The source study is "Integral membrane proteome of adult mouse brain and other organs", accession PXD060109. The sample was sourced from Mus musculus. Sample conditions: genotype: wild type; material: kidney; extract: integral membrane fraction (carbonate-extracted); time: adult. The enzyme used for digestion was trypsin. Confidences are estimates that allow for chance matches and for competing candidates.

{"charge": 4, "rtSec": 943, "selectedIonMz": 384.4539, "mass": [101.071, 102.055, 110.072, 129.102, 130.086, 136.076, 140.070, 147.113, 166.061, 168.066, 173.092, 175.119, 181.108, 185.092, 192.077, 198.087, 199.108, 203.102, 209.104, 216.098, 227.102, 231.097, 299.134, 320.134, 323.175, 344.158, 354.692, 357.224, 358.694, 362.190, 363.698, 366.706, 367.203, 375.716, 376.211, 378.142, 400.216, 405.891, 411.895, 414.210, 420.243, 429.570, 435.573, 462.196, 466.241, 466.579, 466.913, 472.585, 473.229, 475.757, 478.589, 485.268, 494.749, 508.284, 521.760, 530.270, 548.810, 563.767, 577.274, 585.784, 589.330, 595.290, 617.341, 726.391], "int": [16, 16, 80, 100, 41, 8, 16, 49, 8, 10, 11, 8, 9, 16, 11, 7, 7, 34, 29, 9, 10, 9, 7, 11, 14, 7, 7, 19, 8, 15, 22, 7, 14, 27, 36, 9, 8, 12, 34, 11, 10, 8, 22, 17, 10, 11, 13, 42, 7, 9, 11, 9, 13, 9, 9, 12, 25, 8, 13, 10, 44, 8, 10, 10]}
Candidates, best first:
* TEAHKEIHSQQVK [confident, 99%]
Mods: none
Formula: C65H107N21O22
Explained intensity: 53%
Protein match: Syntaxin-18 (Stx18, Q8VDS8)
Location: 116-128
Species: Mus musculus
Order taken from the database: K5-E6, S9-V12
Peak assignments:
101.071,Q immonium
102.055,E immonium
110.072,H immonium
129.102,y1-H2O
130.086,y1-NH3
147.113,y1
203.102,a2
231.097,b2
344.158,int SQQ
354.692,y6-H2O++
363.698,y6++
411.895,y10+++
420.243,y7++
435.573,y11+++
466.241,int EAHK
475.757,y8-H2O++
478.589,y12+++
485.268,y4-NH3
508.284,int HKEI
548.810,y9++
589.330,y5
617.341,y10++
726.391,y6